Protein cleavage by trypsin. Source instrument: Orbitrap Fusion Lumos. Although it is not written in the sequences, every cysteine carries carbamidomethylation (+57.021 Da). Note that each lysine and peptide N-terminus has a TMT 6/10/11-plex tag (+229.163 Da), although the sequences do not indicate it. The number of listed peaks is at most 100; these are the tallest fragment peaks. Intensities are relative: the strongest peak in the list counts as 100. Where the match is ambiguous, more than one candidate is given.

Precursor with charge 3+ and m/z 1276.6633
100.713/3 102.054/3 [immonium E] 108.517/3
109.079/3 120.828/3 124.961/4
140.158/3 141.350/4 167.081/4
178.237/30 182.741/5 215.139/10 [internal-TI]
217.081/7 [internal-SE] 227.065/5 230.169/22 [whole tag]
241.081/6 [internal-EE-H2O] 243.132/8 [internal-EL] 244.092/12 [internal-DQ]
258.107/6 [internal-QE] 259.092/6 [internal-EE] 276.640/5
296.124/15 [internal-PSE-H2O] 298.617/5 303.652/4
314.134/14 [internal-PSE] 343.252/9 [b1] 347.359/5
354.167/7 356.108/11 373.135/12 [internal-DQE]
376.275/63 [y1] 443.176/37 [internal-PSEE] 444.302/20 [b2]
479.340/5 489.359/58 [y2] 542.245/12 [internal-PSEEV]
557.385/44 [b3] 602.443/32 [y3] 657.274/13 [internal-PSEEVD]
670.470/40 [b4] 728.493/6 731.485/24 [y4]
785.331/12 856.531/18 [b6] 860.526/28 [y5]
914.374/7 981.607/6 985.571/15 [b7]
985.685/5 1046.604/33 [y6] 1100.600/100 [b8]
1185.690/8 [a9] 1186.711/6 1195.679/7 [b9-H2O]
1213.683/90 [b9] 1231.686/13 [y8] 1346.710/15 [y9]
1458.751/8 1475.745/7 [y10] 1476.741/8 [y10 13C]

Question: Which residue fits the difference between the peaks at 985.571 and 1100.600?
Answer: That is a gap of 115.029, so it matches aspartate (D) (residue mass 115.027).

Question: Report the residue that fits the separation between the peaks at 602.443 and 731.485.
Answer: Peak-to-peak difference 129.042; matches glutamate (E), residue mass 129.043.

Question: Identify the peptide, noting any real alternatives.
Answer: LTIIGEEDLPSEEVDQELIEDGQWEEILK
P(correct): 0.99

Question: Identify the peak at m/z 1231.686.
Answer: The signal at m/z 1231.686 corresponds to y8, namely the last 8 residues (GQWEEILK), charge 1+.

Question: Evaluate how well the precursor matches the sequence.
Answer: We calculate m/z 1276.6625, so the error is +0.6 ppm.

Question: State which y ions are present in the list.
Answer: y1, y2, y3, y4, y5, y6, y8, y9 and y10.